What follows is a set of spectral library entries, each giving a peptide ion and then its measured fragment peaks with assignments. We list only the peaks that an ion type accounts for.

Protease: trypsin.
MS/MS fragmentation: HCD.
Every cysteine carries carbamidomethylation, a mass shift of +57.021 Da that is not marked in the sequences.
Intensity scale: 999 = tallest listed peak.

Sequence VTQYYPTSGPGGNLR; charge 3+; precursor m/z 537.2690
84.045 : 109 "imm Q-NH3"
86.097 : 999 "imm L/I"
87.056 : 42 "imm N"
101.071 : 75 "imm Q"
112.087 : 23 "imm R-NH3"
136.076 : 350 "imm Y"
158.092 : 32 "y1-NH3+"
173.128 : 48 "a2+"
175.119 : 111 "y1+"
183.113 : 33 "b2-H2O+"
201.123 : 74 "b2+"
307.173 : 59 "y6++"
311.171 : 26 "b3-H2O+"
459.265 : 20 "y4+"
516.287 : 89 "y5+"
613.341 : 39 "y6+"
670.364 : 24 "y7+"
757.395 : 40 "y8+"
ID confidence: almost certain

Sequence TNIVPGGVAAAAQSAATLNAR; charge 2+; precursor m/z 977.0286
155.081 : 59 "PG internal"
158.092 : 36 "y1-NH3+"
171.113 : 27 "VA internal"
175.119 : 149 "y1+"
186.088 : 28 "NA internal"
188.103 : 36 "a2+"
197.128 : 25 "VP internal"
198.087 : 28 "b2-H2O+"
199.072 : 73 "b2-NH3+"
200.140 : 28 "NI-CO internal"
212.103 : 114 "PGG internal"
214.119 : 33 "GGV internal"
215.139 : 31 "TL internal"
216.098 : 999 "b2+"
226.118 : 50 "AAT-H2O internal"
228.134 : 37 "NI internal"
230.113 : 24 "SAA internal"
242.150 : 24 "VAA internal"
244.129 : 21 "AAT internal"
246.156 : 34 "y2+"
285.156 : 42 "GGVA internal"
301.187 : 42 "a3+"
311.170 : 105 "b3-H2O+"
329.181 : 255 "b3+"
382.208 : 71 "PGGVA internal"
453.247 : 41 "PGGVAA internal"
803.434 : 48 "y8+"
931.501 : 34 "y9+"
1002.528 : 50 "y10+"
1073.567 : 42 "y11+"
1144.614 : 47 "y12+"
1215.644 : 55 "y13+"
1525.804 : 281 "y17+"
ID confidence: almost certain

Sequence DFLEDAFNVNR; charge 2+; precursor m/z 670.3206
102.055 : 79 "imm E"
112.087 : 82 "imm R-NH3"
120.081 : 630 "imm F"
158.092 : 123 "y1-NH3+"
175.119 : 449 "y1+"
215.138 : 117 "LE-CO internal"
235.107 : 999 "a2+"
243.131 : 70 "LE internal"
263.102 : 392 "b2+"
272.135 : 92 "y2-NH3+"
289.161 : 64 "y2+"
388.229 : 241 "y3+"
649.342 : 55 "y5+"
720.377 : 125 "y6+"
835.403 : 126 "y7+"
964.445 : 92 "y8+"
ID confidence: almost certain